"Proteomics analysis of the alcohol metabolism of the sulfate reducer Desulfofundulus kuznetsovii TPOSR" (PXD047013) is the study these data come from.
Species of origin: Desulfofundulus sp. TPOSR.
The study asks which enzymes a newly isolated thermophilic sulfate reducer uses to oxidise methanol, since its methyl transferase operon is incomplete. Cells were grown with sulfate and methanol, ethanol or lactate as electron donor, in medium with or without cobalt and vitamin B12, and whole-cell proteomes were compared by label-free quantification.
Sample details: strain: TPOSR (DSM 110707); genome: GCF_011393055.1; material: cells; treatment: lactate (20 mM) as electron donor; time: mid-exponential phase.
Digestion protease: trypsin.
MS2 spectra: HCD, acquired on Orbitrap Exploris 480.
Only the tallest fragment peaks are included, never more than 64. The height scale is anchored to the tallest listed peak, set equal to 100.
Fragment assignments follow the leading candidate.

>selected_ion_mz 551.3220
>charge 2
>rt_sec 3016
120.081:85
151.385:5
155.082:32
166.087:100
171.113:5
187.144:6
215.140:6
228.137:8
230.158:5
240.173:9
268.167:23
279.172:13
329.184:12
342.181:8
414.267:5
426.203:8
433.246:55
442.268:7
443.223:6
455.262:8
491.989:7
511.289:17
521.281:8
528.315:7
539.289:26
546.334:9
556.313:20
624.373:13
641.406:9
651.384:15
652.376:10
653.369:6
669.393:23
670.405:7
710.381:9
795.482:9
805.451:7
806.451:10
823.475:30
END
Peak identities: 166.087 -> y1, 279.172 -> y2, 433.246 -> y4, 546.334 -> y5, 215.140 -> b2, 329.184 -> b4, 442.268 -> b5, 556.313 -> b6, 669.393 -> b7, 823.475 -> b9, 539.289 -> b6-NH3, 651.384 -> b7-H2O, 652.376 -> b7-NH3, 806.451 -> b9-NH3, 187.144 -> a2, 528.315 -> a6, 641.406 -> a7, 795.482 -> a9, 155.082 -> int(PG), 171.113 -> int(GL), 228.137 -> int(LN), 268.167 -> int(LPG), 342.181 -> int(GGLN), 120.081 -> imm(F)
Proposed peptide: LTGGLNLPGLF
Estimated probability: 80%
Also possible: LTGGLNIPGLF (prob. 15%)
Neutral mass: 1100.629 Da